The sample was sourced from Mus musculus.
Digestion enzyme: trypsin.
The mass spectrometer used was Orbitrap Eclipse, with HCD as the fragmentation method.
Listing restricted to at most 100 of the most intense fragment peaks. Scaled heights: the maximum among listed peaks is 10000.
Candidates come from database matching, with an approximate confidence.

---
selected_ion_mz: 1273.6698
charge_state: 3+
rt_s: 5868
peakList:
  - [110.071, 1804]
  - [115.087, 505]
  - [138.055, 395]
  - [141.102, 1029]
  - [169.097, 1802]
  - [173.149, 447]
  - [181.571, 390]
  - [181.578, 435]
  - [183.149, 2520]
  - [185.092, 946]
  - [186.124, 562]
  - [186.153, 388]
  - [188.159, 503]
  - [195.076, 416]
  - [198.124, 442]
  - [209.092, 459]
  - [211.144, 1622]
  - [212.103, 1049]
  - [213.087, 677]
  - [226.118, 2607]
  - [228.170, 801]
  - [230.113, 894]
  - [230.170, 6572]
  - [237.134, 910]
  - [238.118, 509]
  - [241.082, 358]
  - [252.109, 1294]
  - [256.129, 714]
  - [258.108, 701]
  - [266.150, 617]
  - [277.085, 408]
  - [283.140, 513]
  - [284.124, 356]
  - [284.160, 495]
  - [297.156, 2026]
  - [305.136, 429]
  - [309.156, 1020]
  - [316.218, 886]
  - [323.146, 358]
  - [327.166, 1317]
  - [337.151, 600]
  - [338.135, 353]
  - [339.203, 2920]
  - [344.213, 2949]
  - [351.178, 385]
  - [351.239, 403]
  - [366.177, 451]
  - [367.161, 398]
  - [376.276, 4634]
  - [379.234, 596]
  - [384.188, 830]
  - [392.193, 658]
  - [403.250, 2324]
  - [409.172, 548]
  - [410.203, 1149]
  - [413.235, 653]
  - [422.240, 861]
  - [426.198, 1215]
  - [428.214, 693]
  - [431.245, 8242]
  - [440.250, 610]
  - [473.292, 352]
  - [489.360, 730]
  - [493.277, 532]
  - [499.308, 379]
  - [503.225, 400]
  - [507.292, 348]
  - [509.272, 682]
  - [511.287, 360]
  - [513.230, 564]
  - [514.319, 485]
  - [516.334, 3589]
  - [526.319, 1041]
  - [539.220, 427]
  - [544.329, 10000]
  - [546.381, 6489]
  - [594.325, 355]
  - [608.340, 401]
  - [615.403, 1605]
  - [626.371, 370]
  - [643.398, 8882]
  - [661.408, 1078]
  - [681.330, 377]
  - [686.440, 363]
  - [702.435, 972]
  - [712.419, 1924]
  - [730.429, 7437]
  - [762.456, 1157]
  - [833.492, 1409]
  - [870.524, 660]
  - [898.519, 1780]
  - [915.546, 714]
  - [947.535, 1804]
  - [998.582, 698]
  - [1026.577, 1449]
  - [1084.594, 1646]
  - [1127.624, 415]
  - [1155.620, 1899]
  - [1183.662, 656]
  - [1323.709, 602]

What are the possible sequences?
[+229.1629]-NSLVSPAQEPAPLQTAM[+15.9949]EPQTTVVHNATDGIK[+229.1629]
How sure: secure
Next best: none

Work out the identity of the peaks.
544.329 (b3), 643.398 (b4), 431.245 (b2), 730.429 (b5), 230.170 (whole tag), 546.381 (y3), 376.276 (y1), 516.334 (a3), 344.213 (b1), 339.203 (internal-PLQ), 226.118 (internal-PQ), 183.149 (internal-PL-CO), 403.250 (a2), 297.156 (internal-PAQ), 712.419 (b5-H2O), 1155.620 (b9), 110.071 (immonium H), 947.535 (y7), 169.097 (internal-PA), 898.519 (b7), 1084.594 (y8), 211.144 (internal-PL), 615.403 (a4), 1026.577 (b8), 833.492 (y6), 327.166 (internal-PQT), 252.109 (internal-HN), 426.198 (internal-PAQE), 762.456 (y5), 661.408 (y4), 212.103 (internal-QT-H2O), 526.319 (b3-H2O), 141.102 (internal-PA-CO), 309.156 (internal-PQT-H2O), 702.435 (a5), 185.092 (internal-SP), 237.134 (internal-VH), 230.113 (internal-QT), 316.218 (a1), 384.188 (internal-SPAQ), 489.360 (y2), 256.129 (internal-SPA), 258.108 (internal-QE), 998.582 (a8), 428.214 (internal-PQTT), 870.524 (a7), 1183.662 (y9), 413.235 (b2-H2O), 266.150 (internal-PAP), 440.250 (internal-PLQT), 1323.709 (b11), 379.234 (internal-PAPL), 238.118 (internal-SPA-H2O), 284.160 (internal-VSP), 198.124 (internal-PQ-CO), 1127.624 (a9), 277.085 (internal-M[+15.9949]E), 608.340 (internal-PAPLQT), 351.178 (internal-VHN), 626.371 (b4-NH3), 511.287 (internal-PLQTA), 323.146 (internal-HNA), 507.292 (internal-PAPLQ)

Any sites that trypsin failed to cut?
No missed cleavages.

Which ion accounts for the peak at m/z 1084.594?
m/z 1084.594 corresponds to y8, i.e. the last 8 residues (HNATDGIK), charge 1+.